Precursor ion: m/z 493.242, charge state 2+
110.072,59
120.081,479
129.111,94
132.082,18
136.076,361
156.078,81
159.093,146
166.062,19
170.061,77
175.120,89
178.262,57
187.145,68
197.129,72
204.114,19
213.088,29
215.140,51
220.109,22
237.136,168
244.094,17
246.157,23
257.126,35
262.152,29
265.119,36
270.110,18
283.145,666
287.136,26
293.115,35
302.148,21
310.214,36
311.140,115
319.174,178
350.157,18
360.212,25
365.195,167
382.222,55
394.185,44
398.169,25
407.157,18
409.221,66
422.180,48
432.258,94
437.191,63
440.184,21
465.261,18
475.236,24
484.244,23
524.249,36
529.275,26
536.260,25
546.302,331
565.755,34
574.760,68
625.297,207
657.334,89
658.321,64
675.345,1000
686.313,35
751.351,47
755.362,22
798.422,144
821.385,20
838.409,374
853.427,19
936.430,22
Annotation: 175.120 y1, 262.152 y2, 319.174 y3, 432.258 y4, 546.302 y5, 675.345 y6, 838.409 y7, 311.140 b2, 440.184 b3, 302.148 y3-NH3, 529.275 y5-NH3, 657.334 y6-H2O, 658.321 y6-NH3, 821.385 y7-NH3, 283.145 a2, 244.094 internal-EN, 265.119 internal-YE-CO, 293.115 internal-YE, 407.157 internal-YEN, 120.081 Imm-F, 136.076 Imm-Y
ID: FYENLGSR
Reliability: 99%
Also possible: none close
Modifications: none | Calculated mass: 984.4665 Da | Intensity explained: 63% | Cleavages seen: 7 of 7 | Protein: Hydrolase protein (RHE_CH03134, Q2K5I6) | Protein positions: 251-258 | Species: Rhizobium etli
Probable co-eluting peptide: ITLPDGQGGTVSGHH (3+, m/z 492.58): 156.078 y1, 215.140 b2, 350.157 y3, 437.191 y4, 536.260 y5, 751.351 y8, 936.430 y10

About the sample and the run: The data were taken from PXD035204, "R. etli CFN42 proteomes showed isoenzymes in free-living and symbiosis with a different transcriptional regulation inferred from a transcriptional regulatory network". The specimen is from Rhizobium etli CFN 42. Digestion was done with trypsin. Measured on LTQ (HCD).